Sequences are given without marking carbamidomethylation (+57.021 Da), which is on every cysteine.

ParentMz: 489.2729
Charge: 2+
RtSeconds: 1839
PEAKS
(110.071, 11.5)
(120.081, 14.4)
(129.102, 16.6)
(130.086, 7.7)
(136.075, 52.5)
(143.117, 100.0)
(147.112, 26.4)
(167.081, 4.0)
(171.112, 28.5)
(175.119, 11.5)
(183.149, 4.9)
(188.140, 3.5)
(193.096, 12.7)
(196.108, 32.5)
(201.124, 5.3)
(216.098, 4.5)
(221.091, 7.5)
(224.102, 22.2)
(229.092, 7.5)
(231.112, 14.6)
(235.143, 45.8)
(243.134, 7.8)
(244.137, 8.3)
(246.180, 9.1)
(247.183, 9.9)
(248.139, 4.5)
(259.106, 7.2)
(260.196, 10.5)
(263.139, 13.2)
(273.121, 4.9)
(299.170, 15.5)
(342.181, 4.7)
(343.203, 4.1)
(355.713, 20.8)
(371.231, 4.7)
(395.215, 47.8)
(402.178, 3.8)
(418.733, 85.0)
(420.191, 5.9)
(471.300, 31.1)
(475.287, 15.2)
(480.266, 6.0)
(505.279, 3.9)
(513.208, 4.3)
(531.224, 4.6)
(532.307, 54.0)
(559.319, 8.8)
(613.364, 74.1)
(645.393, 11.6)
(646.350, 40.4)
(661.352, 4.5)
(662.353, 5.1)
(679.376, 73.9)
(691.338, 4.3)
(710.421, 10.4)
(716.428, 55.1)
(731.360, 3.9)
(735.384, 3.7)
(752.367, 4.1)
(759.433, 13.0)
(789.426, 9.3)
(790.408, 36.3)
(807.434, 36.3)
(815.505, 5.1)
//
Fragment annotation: 147.11 = y1, 260.20 = y2, 475.29 = y4, 532.31 = y5, 679.38 = y6, 807.43 = y7, 171.11 = b2, 299.17 = b3, 129.10 = y1-H2O, 130.09 = y1-NH3, 371.23 = y3-NH3, 662.35 = y6-NH3, 789.43 = y7-H2O, 790.41 = y7-NH3, 395.22 = y7-H2O++, 143.12 = a2, 480.27 = parent-H2O++, 216.10 = internal SQ, 273.12 = internal GSQ, 120.08 = imm F
Top candidate: GIQFGSQIK [very high, 99%]
Error: -3.0 ppm; Explained intensity: 42%; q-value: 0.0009; Taxon: Homo sapiens; Observed mass: 976.531 Da; Residues whose order the peaks leave open: G1-I2, S6-Q7

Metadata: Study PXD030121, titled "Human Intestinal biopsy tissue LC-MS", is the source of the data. Sample: Homo sapiens. The sample: material: colon biopsy tissue; clinical group: severe ulcerative colitis; treatment: none (no infliximab history). Proteolysis: trypsin. Fragment spectra were generated by HCD and measured on Orbitrap Exploris 480.